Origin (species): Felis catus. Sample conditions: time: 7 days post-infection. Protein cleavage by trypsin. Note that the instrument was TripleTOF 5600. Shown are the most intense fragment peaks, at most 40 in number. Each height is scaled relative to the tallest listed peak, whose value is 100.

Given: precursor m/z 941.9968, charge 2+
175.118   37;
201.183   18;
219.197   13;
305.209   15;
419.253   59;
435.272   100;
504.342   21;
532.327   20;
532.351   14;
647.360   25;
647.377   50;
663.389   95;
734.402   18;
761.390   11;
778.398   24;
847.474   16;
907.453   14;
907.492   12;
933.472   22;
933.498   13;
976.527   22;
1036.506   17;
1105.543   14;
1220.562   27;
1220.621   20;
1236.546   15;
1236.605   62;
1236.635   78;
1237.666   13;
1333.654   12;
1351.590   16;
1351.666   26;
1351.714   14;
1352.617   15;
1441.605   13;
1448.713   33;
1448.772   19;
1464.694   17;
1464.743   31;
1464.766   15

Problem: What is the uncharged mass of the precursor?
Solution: 1881.979 Da, from (m/z − 1.00728) × 2.

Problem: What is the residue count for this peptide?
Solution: It has 13 residues.

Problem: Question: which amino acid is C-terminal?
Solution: That is arginine (R).

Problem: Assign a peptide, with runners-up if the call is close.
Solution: [iTRAQ8plex]-NLDSLEEDLDFLR 99%

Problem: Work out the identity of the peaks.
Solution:
  175.12 y_1
  419.25 b_1
  435.27 y_3
  504.34 a_2
  647.36 b_3
  663.39 y_5
  734.40 b_4
  761.39 y_6-NH3
  778.40 y_6
  847.47 b_5
  907.45 y_7
  933.47 parent-NH3 2+
  976.53 b_6
  1036.51 y_8
  1236.61 y_10
  1333.65 b_9
  1448.71 b_10
  1464.74 y_12

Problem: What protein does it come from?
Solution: Prefoldin subunit 3 (VBP1, A0ABI7VUC2), residues 154 to 166.